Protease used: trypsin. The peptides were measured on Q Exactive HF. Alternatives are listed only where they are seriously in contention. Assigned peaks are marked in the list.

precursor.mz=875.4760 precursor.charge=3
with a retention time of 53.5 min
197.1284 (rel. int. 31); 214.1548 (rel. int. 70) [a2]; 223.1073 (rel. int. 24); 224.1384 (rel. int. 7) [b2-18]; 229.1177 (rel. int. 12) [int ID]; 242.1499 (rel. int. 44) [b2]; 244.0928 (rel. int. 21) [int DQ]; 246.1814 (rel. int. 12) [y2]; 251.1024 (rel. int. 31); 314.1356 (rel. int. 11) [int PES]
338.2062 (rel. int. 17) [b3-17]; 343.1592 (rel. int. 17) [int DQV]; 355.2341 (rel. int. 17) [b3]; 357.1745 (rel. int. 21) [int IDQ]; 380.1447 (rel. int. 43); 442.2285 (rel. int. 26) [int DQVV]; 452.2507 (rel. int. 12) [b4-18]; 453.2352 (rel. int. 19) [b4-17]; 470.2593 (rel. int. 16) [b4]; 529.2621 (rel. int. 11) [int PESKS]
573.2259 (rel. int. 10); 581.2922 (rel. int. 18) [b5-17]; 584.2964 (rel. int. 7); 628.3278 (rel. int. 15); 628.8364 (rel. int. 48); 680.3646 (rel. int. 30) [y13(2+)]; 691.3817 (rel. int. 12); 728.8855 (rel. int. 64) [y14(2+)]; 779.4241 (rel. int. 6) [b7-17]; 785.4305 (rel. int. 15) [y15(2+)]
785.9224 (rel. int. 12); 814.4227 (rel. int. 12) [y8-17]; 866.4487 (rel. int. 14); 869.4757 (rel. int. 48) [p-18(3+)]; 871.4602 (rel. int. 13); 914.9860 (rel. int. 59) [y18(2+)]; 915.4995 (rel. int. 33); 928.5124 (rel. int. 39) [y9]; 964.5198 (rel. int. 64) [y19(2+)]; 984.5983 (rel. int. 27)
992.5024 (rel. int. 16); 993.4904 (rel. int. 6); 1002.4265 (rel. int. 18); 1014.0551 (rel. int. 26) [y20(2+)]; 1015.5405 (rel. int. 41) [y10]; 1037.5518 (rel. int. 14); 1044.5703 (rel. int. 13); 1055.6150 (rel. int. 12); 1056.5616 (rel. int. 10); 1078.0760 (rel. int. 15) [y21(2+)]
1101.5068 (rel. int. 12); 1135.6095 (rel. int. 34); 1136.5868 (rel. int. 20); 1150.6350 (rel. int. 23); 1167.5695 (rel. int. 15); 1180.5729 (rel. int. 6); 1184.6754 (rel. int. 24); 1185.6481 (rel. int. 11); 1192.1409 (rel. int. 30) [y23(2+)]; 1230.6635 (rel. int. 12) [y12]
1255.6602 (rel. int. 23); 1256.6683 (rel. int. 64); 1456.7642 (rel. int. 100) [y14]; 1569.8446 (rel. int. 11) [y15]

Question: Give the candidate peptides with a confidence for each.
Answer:
  QLIDQVVSTALPESKSPEQVSAAVK (near certain)